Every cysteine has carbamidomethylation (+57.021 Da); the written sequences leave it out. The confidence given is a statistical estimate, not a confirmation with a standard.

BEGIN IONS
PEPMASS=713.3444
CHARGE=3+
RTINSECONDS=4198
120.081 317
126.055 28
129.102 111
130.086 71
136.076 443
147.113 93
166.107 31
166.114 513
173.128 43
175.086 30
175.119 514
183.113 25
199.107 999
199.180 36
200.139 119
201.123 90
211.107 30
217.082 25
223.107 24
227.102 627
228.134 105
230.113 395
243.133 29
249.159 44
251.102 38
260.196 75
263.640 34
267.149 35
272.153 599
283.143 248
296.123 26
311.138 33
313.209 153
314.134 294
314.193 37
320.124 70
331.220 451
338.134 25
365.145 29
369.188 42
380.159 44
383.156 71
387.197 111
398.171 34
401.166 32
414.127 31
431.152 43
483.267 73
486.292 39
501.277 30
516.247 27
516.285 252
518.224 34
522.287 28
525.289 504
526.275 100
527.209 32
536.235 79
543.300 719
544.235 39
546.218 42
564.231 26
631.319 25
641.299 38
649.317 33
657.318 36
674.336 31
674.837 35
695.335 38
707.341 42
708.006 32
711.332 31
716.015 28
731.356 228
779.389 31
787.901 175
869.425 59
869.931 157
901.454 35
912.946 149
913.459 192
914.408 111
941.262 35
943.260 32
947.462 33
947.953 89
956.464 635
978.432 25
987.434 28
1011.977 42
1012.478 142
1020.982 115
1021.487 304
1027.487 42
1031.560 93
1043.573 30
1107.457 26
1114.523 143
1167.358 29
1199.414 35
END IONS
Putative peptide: PESSYLNSNDLLFDPDRR (firm, 99%)
Mods: none; Elemental formula: C92H140N26O33; Calculated mass: 2137.0076 Da; Error: +1.8 ppm; Explained intensity: 73%; Source protein: Nucleoporin NUP100/NSP100 (NUP100, Q02629); Organism: Saccharomyces cerevisiae; Specificity: one end was not made by the enzyme; Stretches of unproven order: S8-D10, L11-D14, P15-D16
Ions assigned:
120.081	immonium F
136.076	immonium Y
166.114	y2++
175.119	y1+
199.107	a2+
200.139	internal LN-CO
217.082	internal ES
223.107	internal SY-CO
227.102	b2+
228.134	internal LN
251.102	internal SY
263.640	y4-NH3++
272.153	y4++
296.123	b3-H2O+
313.209	y2-H2O+
314.134	b3+
314.193	y2-NH3+
320.124	internal SSY-H2O
331.220	y2+
338.134	internal SSY
369.188	internal PDR
383.156	b4-H2O+
401.166	b4+
431.152	internal NSND
516.285	y8++
525.289	y4-H2O+
526.275	y4-NH3+
536.235	a5+
543.300	y4+
546.218	b5-H2O+
564.231	b5+
641.299	y5-NH3+
674.336	y11++
674.837	y11++ iso1
707.341	prec-H2O+++
731.356	y12++
779.389	y13-NH3++
787.901	y13++
869.425	y14++
901.454	y7-NH3+
912.946	y15++
947.462	y16-H2O++
947.953	y16-NH3++
956.464	y16++
1011.977	y17-H2O++
1012.478	y17-NH3++
1020.982	y17++
1031.560	y8+
1107.457	b10+

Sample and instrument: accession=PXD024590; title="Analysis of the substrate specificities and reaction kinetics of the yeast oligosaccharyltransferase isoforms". The sample was prepared from Saccharomyces cerevisiae. The study compares the two isoforms of the yeast oligosaccharyltransferase complex, containing either Ost3p or Ost6p, purified from engineered strains that express only one isoform. Mass spectrometry of the purified complexes measured glycosylation site occupancy (after EndoH treatment) and site-specific glycan profiles on the complex glycoproteins Stt3p, Wbp1p and Ost1p. Kinetic assays with synthetic peptides and lipid-linked oligosaccharides were done separately by UPLC. Conditions of this sample: strain: BY4742 derivative; material: purified oligosaccharyltransferase complex; genotype: OST3 complex only (ost6 deletion, OST3 overexpression, OST4-1D4 tag); extract: tryptic peptides, EndoH deglycosylated. Proteins were proteolysed with trypsin. Mass spectrometer: Q Exactive. Fragmentation method: HCD.